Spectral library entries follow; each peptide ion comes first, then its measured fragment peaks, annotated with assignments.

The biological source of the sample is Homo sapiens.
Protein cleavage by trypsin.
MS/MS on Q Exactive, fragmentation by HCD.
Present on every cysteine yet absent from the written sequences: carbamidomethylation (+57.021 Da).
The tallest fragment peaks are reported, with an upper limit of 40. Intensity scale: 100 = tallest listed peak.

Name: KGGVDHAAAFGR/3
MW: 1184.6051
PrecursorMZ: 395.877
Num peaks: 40
84.04 14
84.08 71 imm K-NH3
86.10 100
101.07 7
102.06 14
104.05 9
110.07 57 imm H
120.08 7 imm F
129.10 48
130.09 7
131.12 18
147.11 12
155.08 9
173.09 20
175.12 15 y1
201.09 16
242.15 8
245.13 7
287.68 9
288.20 31
289.14 8 b6-NH3 2+
297.65 11 b6 2+
372.23 10
378.14 7
387.20 9
403.23 14
440.21 8 b5-NH3
450.25 14 y4
457.24 8 b5
470.27 18
472.27 12
472.77 15
521.28 29 y5
527.79 19
529.26 12 y11 2+
531.33 8
544.36 13
592.32 24 y6
672.42 10
743.45 15
P(correct): 99%

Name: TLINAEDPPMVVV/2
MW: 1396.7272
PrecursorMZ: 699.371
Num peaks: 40
97.72 30
101.07 10
102.05 10 imm E
104.05 8 imm M
110.07 15
118.09 7 y1
120.08 100
129.10 20
136.08 16
171.11 8
171.15 10
175.12 7
183.15 9
187.14 11 a2
199.18 9
201.12 13
215.14 29 b2
217.15 27 y2
220.74 12
227.17 9
233.16 11
261.16 8
263.14 10
371.23 7
425.22 18 int(PPMV)
427.72 10
428.21 8 int(INAE)
641.37 11 y6
662.32 8
739.36 7 b7-H2O
757.36 19 b7
795.39 7
854.41 16 b8
863.46 9
870.43 9
958.46 10
967.44 7
1025.46 7
1082.50 20 b10
1181.57 7 b11
P(correct): 99%

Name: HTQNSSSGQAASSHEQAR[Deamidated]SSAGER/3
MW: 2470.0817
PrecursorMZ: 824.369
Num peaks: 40
175.12 14 y1
195.09 12
230.11 8 int(TQ)
239.11 63 b2
305.14 10
499.72 8 b10 2+
519.25 10 y5
593.28 9
606.28 46 y6
614.79 9 y11 2+
696.41 40
746.32 10 b15-H2O 2+
755.32 16 b15 2+
763.37 9 y7
764.35 8 y15-NH3 2+
791.40 9
798.02 10
798.36 17
804.03 58
807.48 15
810.03 100
812.69 26
818.36 47 prec-H2O 3+
818.70 91 prec-NH3 3+
834.41 14 y8
911.90 10
919.46 10
927.40 8 b9
962.46 19 y9
1031.46 10
1044.45 8 y21-NH3 2+
1048.50 14
1069.47 9 b11
1086.98 15
1091.50 22 y10
1095.49 14
1099.98 9
1108.48 17 y22-NH3 2+
1146.01 14
1167.52 10 y23 2+
P(correct): 90%

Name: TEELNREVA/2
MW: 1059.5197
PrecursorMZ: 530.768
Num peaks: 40
74.06 19 a1
84.04 8 imm E-H2O
86.10 7 imm L/I
90.06 7 y1
92.27 5
101.07 4
102.06 13 imm E
140.07 14
159.08 4
168.07 16
170.04 4
185.09 12
189.12 5 y2
203.10 100 a2
213.09 6 b2-H2O
231.10 72 b2
241.08 3 int(EE-H2O)
259.09 4 int(EE)
342.13 4 b3-H2O
360.14 15 b3
372.19 5 b6 2+
400.19 3 int(NRE)
436.71 6 b7 2+
472.24 5
474.27 6 y4
513.28 6 int(ELNR)
588.31 28 y5
614.33 4
624.31 4
642.32 17
701.39 41 y6
713.39 6
741.39 7
743.37 4 b6
753.35 4
812.43 11 y7-H2O
830.44 90 y7
844.41 6 a7
872.41 21 b7
959.48 9 y8
P(correct): 99%

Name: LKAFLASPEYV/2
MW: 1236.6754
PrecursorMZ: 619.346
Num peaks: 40
86.10 33 imm L/I
91.05 4
102.06 5 imm E
110.07 5
118.09 20 y1
120.08 18 imm F
129.10 24
136.08 100 imm Y
147.11 4
159.09 4
171.11 3
173.13 3
175.12 4
185.09 5 int(SP)
199.11 6 int(PE-CO)
201.12 6
219.11 4 int(AF)
227.10 21 int(PE)
242.19 5 b2
244.13 4
281.15 31 y2
314.13 8 int(SPE)
332.20 8 int(AFL)
375.20 5
390.17 10 int(PEY)
403.23 6 int(AFLA)
460.29 6 b4
488.28 4
507.24 12 y4
531.33 4
573.38 5 b5
594.28 4 y5
640.38 4
643.31 4
644.41 8 b6
713.44 4 b7-H2O
731.45 11 b7
902.50 3
957.54 22 b9
1121.59 4
P(correct): 99%